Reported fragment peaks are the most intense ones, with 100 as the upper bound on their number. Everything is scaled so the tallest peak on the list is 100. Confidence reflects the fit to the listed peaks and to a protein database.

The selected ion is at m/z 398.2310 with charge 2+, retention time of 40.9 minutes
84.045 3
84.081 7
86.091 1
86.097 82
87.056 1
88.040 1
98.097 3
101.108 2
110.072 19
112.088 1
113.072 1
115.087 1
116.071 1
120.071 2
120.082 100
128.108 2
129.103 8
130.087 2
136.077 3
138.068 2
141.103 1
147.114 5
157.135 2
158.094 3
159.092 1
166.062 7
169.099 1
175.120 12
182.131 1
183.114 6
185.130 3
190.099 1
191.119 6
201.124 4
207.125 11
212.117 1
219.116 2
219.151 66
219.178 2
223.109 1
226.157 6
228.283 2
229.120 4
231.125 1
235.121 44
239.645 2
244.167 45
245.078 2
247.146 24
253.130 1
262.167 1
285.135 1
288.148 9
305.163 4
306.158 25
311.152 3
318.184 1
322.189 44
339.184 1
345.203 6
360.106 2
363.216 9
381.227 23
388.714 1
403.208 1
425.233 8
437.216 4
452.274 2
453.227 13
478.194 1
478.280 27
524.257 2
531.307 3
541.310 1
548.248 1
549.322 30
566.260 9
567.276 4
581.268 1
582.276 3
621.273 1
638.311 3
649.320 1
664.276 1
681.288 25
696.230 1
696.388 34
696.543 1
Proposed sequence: VFAPHPK, confident
PTMs: none
Formula: C39H58N10O8
Theoretical neutral mass: 794.4439 Da
Precursor mass error: +4.4 ppm
Bonds covered: 6 of 6
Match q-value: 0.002
Precursor neutral mass: 794.447 Da
Cleavage: one end was not made by the enzyme
Matched peaks: y1 147.114, y2 244.167, y3 381.227, y4 478.280, y4++ 239.645, y5 549.322, y6 696.388, b2 247.146, b3 318.184, y1-H2O 129.103, y1-NH3 130.087, y2-H2O 226.157, y3-H2O 363.216, a2 219.151, internal AP-CO 141.103, internal AP 169.099, internal FA-CO 191.119, internal PH-CO 207.125, internal FA 219.116, internal PH 235.121, internal APH 306.158, internal FAPH 453.227, imm. K-NH3 84.081, imm. K 101.108, imm. H 110.072, imm. F 120.082

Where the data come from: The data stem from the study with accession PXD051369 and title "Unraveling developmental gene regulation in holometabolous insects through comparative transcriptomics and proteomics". Sample species: Bombyx mori. Experimental condition: material: whole animal; time: egg, freshly laid (white); stage: egg. Digested with trypsin. MS2 spectra: HCD, acquired on Orbitrap Exploris 480.